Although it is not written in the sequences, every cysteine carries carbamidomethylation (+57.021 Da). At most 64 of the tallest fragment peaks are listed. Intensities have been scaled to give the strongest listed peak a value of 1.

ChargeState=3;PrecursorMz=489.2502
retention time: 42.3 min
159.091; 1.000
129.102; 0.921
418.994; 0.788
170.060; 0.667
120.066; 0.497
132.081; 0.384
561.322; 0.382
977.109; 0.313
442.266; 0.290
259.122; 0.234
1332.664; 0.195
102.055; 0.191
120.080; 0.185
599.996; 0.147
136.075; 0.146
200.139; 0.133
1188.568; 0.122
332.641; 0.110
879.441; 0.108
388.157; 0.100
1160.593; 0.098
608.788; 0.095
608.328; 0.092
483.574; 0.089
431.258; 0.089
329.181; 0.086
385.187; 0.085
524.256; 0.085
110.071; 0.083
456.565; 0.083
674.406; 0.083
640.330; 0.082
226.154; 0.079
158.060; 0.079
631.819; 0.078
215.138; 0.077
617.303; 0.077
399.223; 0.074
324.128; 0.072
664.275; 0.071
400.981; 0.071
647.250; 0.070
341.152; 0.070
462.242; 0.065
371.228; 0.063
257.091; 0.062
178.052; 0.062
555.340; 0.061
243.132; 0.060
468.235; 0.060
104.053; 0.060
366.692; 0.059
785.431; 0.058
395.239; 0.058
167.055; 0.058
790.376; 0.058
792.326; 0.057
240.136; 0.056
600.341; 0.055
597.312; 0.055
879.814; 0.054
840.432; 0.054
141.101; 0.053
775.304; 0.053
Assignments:
mz,ion
120.066,y1
561.322,y5
674.406,y6
640.330,y11²⁺
664.275,b5
332.641,b5²⁺
792.326,b6
617.303,b10²⁺
102.055,y1-H2O
215.138,y2-H2O
785.431,y7-NH3
524.256,y9-NH3²⁺
608.328,y11-CH4SO²⁺
631.819,y11-NH3²⁺
385.187,b3-NH3
647.250,b5-NH3
324.128,b5-NH3²⁺
775.304,b6-NH3
388.157,b6-NH3²⁺
608.788,b10-NH3²⁺
483.574,parent-NH3³⁺
329.181,internal-AKE
371.228,internal-KEL
442.266,internal-LAKE
104.053,immonium M
159.091,immonium W
First choice: WSKM[Oxidation]DQLAKELT - 99%
Theoretical neutral mass: 1464.7283 Da; Precursor error: +0.3 ppm; Share of listed intensity explained: 40%; Backbone bonds with an ion: 6 of 11; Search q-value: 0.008; From protein: Chromogranin-A (CHGA, P10645); Location: 342-353; Organism: Homo sapiens; Precursor neutral mass: 1464.729 Da; Order not shown by the fragments: S2-D5, A8-E10

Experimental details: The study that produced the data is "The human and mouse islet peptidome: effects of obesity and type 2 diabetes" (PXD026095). Organisms in this study: Homo sapiens and Mus musculus. The spectra come from peptides that were not subjected to protease digestion. The mass spectrometer used for acquisition was Q Exactive.